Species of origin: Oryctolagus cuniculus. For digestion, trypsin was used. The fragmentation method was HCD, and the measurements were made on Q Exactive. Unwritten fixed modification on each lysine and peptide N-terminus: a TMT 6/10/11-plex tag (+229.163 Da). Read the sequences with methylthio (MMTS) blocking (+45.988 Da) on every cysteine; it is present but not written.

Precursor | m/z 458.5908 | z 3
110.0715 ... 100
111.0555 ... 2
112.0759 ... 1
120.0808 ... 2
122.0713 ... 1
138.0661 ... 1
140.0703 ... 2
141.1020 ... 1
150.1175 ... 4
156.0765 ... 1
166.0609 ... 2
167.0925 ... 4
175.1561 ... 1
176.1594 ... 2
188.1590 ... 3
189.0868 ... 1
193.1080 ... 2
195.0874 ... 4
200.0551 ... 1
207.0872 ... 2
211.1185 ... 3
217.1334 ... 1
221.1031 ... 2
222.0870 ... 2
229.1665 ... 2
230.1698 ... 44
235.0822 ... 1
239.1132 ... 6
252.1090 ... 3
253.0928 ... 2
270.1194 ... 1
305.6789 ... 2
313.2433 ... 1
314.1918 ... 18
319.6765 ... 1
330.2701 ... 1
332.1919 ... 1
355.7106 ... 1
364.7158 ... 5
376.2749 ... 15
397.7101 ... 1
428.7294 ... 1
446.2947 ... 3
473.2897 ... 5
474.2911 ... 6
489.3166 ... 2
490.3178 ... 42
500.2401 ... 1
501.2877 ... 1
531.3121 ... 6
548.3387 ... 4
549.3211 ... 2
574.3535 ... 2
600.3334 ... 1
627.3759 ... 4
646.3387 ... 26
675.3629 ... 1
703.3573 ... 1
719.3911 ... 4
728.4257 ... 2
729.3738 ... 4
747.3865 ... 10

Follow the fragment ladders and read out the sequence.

The neutral mass of the precursor (m/z 458.5908, 3+) is 1372.751 Da.

y ions in order from the C-terminus, measured from water plus a proton (19.018):
y1 376.2749: +357.2571 = K(+229.16)
y2 490.3178: +114.0429 = N
y3 627.3759: +137.0581 = H
y4 728.4257: +101.0498 = T
Mass difference, last y ion to MH+: 645.33 = an unread stretch

b ladder (N-terminus first), start = proton (1.007):
b2 474.2911: +473.2838 = a gap (could be F + P, or L/I + M, after taking off the terminal +229.16, in either order)
b3 531.3121: +57.0210 = G
b4 646.3387: +115.0266 = possibly D
b5 747.3865: +101.0478 = T
Whole peptide (MH+, less water) minus the last b ion: 608.36 = an unread stretch

The steps fix (473.2838 Da)G(115.0266 Da)THNK, where a mass stands for residues that they leave open.

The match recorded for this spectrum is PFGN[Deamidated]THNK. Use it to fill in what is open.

473.2838: [TMT6plex]-PF, 473.284 by calculation
115.0266: N[Deamidated], 115.027 by calculation
Calculated mass 1372.750 Da; observed 1372.751 Da.

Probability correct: 99%
Fragment matches: y1 376.2749 | y2 490.3178 | y3 627.3759 | y3 2+ 314.1918 | y4 728.4257 | y4 2+ 364.7158 | b2 474.2911 | b3 531.3121 | b4 646.3387 | b5 747.3865 | y2-NH3 473.2897 | y3-NH3 2+ 305.6789 | y4-H2O 2+ 355.7106 | b5-H2O 729.3738 | a2 446.2947 | a5 719.3911 | int. TH-CO 211.1185 | int. TH-H2O 221.1031 | int. TH 239.1132 | int. HN 252.1090 | immonium H 110.0715 | immonium F 120.0808 | intact tag 230.1698